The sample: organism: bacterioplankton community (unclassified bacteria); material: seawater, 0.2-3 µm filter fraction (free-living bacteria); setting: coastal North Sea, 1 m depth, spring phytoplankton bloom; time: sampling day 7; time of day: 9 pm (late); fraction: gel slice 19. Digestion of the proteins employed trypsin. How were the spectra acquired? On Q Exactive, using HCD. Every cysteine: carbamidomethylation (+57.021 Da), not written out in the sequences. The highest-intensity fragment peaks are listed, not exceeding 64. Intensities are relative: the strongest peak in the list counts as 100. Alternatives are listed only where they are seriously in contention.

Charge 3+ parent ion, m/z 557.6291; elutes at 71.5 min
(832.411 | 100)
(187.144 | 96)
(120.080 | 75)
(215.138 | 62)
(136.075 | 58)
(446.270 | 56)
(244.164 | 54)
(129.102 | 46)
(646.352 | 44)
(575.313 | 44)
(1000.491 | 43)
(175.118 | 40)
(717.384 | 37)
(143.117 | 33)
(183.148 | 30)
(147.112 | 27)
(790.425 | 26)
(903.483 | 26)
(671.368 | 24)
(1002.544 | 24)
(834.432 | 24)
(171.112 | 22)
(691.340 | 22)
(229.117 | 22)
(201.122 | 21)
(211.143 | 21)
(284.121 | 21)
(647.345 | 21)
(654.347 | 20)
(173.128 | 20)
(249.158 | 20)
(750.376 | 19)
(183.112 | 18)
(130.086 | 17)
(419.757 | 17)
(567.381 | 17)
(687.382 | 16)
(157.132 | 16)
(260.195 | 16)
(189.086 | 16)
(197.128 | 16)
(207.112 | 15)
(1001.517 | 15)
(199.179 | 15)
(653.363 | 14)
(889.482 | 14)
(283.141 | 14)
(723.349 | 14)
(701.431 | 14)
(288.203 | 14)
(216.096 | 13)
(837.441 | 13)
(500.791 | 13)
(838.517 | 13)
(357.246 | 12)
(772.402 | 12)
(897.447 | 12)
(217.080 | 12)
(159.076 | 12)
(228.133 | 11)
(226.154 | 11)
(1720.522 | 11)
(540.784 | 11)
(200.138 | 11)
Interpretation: TLIGATNPADAAEGTIR, probability 99%
Elemental formula: C70H119N21O26 | Precursor error: +1.2 ppm | Bonds covered: 9 of 16 | Observed mass: 1669.865 Da | Residues whose order the peaks leave open: T1-L2, I3-N7, P8-A9, G14-T15
Ion assignments:
(832.411 | 100) "y8+"
(187.144 | 96) "a2+"
(120.080 | 75) "unassigned"
(215.138 | 62) "b2+"
(136.075 | 58) "unassigned"
(446.270 | 56) "y4+"
(244.164 | 54) "unassigned"
(129.102 | 46) "unassigned"
(646.352 | 44) "y6+"
(575.313 | 44) "y5+"
(1000.491 | 43) "y10+"
(175.118 | 40) "y1+"
(717.384 | 37) "y7+"
(143.117 | 33) "unassigned"
(183.148 | 30) "unassigned"
(147.112 | 27) "unassigned"
(790.425 | 26) "unassigned"
(903.483 | 26) "unassigned"
(671.368 | 24) "b7+"
(1002.544 | 24) "unassigned"
(834.432 | 24) "unassigned"
(171.112 | 22) "unassigned"
(691.340 | 22) "unassigned"
(229.117 | 22) "unassigned"
(201.122 | 21) "unassigned"
(211.143 | 21) "unassigned"
(284.121 | 21) "internal PAD"
(647.345 | 21) "unassigned"
(654.347 | 20) "b7-NH3+"
(173.128 | 20) "unassigned"
(249.158 | 20) "unassigned"
(750.376 | 19) "unassigned"
(183.112 | 18) "unassigned"
(130.086 | 17) "unassigned"
(419.757 | 17) "unassigned"
(567.381 | 17) "unassigned"
(687.382 | 16) "unassigned"
(157.132 | 16) "unassigned"
(260.195 | 16) "unassigned"
(189.086 | 16) "unassigned"
(197.128 | 16) "b2-H2O+"
(207.112 | 15) "unassigned"
(1001.517 | 15) "unassigned"
(199.179 | 15) "unassigned"
(653.363 | 14) "b7-H2O+"
(889.482 | 14) "unassigned"
(283.141 | 14) "internal NPA"
(723.349 | 14) "unassigned"
(701.431 | 14) "unassigned"
(288.203 | 14) "y2+"
(216.096 | 13) "unassigned"
(837.441 | 13) "unassigned"
(500.791 | 13) "unassigned"
(838.517 | 13) "unassigned"
(357.246 | 12) "unassigned"
(772.402 | 12) "unassigned"
(897.447 | 12) "unassigned"
(217.080 | 12) "unassigned"
(159.076 | 12) "unassigned"
(228.133 | 11) "unassigned"
(226.154 | 11) "unassigned"
(1720.522 | 11) "unassigned"
(540.784 | 11) "unassigned"
(200.138 | 11) "unassigned"